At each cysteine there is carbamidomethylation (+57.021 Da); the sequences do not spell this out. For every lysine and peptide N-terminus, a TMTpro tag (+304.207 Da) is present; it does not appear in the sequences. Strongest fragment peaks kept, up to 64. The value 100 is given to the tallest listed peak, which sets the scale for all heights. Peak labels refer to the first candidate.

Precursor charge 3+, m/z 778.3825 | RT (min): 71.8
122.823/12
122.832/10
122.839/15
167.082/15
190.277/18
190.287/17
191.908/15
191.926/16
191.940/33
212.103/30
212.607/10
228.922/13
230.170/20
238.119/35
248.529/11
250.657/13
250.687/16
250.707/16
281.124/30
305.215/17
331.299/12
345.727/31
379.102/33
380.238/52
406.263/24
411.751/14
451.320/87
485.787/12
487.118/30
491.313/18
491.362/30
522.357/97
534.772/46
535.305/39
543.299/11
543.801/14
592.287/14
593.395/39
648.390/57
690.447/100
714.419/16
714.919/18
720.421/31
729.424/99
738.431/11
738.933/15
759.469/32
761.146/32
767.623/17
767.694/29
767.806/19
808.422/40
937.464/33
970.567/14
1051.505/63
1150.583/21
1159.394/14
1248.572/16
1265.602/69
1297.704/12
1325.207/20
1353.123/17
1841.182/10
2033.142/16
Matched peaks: y1 +K = 451.320, y2 +A = 522.357, y3 +A = 593.395, y4 +P = 690.447, y4(2+) = 345.727, y7(2+) +PNS(ph) = 534.772, y8(2+) +D = 592.287, b1 +T = 406.263, b2 +E = 535.305, b3 +L = 648.390, b4 +C = 808.422, b5 +E = 937.464, b6 +N = 1051.505, b7 +V = 1150.583, b8 +D = 1265.602, y5-H3PO4 = 759.469, y5-H3PO4(2+) = 380.238, y7-H3PO4 = 970.567, y7-H3PO4(2+) = 485.787, y8-H3PO4(2+) = 543.299, b8-NH3 = 1248.572, int PN = 212.103, int PNS(ph) = 379.102, tag ion = 305.215, y8-H3PO4(2+)+i = 543.801
Interpretation: TELCENVDPNS(ph)PAAK
Match confidence: 99%
Alternatives: none found
Mods: phosphorylation on S11
Error: -0.5 ppm
Share of listed intensity explained: 55%
Cleavages seen: 12 of 14
Neutral mass: 2332.126 Da
Residues whose order the peaks leave open: P9-S11

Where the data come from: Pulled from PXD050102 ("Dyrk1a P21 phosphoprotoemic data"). Sample: Mus musculus. Peptides were produced with trypsin as the protease. The measurements used Orbitrap Fusion as the mass spectrometer and HCD for fragmentation.